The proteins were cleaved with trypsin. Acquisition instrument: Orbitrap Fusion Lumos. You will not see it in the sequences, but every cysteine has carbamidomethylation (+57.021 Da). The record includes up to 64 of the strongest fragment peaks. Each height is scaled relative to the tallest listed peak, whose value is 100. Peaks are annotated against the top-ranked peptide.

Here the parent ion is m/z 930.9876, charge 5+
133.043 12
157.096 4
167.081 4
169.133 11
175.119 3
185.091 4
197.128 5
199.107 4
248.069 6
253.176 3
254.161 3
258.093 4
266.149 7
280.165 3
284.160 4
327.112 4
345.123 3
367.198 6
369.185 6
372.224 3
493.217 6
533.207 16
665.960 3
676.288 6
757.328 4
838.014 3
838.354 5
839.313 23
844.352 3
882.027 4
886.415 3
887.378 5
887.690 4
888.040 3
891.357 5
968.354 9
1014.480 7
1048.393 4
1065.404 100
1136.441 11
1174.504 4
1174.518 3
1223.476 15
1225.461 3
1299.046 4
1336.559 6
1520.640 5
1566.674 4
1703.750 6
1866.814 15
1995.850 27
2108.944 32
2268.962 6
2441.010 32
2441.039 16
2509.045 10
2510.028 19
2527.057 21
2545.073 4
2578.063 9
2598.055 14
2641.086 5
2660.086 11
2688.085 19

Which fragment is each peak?
175.119 y1
493.217 y4
839.313 y7
968.354 y8
1065.404 y9
533.207 y9^2+
1136.441 y10
1223.476 y11
1336.559 y12
1520.640 y14
254.161 b2
369.185 b3
676.288 b5
886.415 b7
1014.480 b8
1174.518 b9
1566.674 b13
1703.750 b14
1866.814 b15
1995.850 b16
665.960 b16^3+
2108.944 b17
2268.962 b18
2441.010 b20
2688.085 b22
1048.393 y9-17
2510.028 b21-18
2660.086 a22
157.096 int(PS-28)
167.081 int(PS-18)
169.133 int(PV-28)
185.091 int(PS)
197.128 int(PV)
248.069 int(SC)
266.149 int(PVS-18)
284.160 int(PVS)
327.112 int(SCP-18)
345.123 int(SCP)
133.043 Imm-C(cam)

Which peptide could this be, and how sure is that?
* RPDFCPLQCPAHSHYELCGDSCPVSCPSLSAPEGCESACR (confidence 99%)